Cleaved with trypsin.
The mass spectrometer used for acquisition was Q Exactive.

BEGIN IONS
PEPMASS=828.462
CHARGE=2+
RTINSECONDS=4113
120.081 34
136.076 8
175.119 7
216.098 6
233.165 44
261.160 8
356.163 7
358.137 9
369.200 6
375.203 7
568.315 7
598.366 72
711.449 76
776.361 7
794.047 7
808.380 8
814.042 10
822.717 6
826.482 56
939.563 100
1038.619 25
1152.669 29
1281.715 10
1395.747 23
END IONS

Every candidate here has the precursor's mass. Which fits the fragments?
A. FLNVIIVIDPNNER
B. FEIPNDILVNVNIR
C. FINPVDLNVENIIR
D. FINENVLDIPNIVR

D fits best.

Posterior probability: 0.99
What each peak is:
F immonium	120.081
y1	175.119
a2	233.165
b2	261.160
NEN internal	358.137
b3	375.203
y5	598.366
y6	711.449
y7	826.482
y8	939.563
y9	1038.619
y10	1152.669
y11	1281.715
y12	1395.747